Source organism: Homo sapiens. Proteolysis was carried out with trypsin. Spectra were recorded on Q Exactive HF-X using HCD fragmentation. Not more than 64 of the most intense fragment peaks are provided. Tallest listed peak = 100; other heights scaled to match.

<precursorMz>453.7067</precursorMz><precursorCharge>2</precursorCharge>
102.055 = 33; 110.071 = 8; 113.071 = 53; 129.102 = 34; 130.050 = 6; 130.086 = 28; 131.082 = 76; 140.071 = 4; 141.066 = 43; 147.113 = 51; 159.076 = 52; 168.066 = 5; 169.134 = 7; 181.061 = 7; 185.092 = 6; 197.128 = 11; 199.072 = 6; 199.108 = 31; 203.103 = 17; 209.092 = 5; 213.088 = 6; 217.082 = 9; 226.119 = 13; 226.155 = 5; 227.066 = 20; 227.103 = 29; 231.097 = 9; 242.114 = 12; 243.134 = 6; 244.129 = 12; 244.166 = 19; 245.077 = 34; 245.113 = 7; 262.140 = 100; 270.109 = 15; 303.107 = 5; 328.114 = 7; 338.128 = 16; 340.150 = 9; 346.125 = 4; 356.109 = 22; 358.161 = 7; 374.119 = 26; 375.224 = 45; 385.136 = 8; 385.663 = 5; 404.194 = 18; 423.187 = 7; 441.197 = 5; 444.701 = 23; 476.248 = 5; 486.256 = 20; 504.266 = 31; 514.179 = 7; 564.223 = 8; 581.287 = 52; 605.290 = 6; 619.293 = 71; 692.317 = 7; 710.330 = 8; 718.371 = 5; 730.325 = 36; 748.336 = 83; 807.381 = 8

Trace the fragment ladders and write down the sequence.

For the precursor at m/z 453.7067 in charge state 2+, the neutral mass is 905.399 Da.

y series from the C-terminal end, starting value H2O + H+ (19.018):
y1 147.113: +128.095 = K
y2 262.140: +115.027 = D
y3 375.224: +113.084 = L/I
y4 504.266: +129.042 = E
y5 619.293: +115.027 = D
y6 748.336: +129.043 = E
From the final y ion to the whole peptide (MH+): 158.07 = a gap (could be A + S, or G + T, in either order)

Combined: [158.07]EDELDK. These steps give only the mass of each gap. L = Leu or Ile.

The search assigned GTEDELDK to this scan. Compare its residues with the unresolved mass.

158.07: GT, 158.069 by calculation
Total: 905.398 Da calculated, 905.399 Da from the precursor.

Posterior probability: 99%
Identified fragments: imm(E) at 102.055; y1-H2O at 129.102; y1-NH3 at 130.086; a2 at 131.082; b2-H2O at 141.066; y1 at 147.113; b2 at 159.076; internal TE-CO at 203.103; internal TE-H2O at 213.088; internal ED-CO at 217.082; internal ED-H2O at 227.066; internal TE at 231.097; internal EL at 243.134; y2-H2O at 244.129; internal ED at 245.077; y2-NH3 at 245.113; y2 at 262.140; b3-H2O at 270.109; internal TED-H2O at 328.114; internal DEL-H2O at 340.150; internal TED at 346.125; internal EDE-H2O at 356.109; internal DEL at 358.161; internal EDE at 374.119; y3 at 375.224; b4-H2O at 385.136; p-H2O^2 at 444.701; y4-H2O at 486.256; y4 at 504.266; b5-H2O at 514.179; y5 at 619.293; y6-H2O at 730.325; y6 at 748.336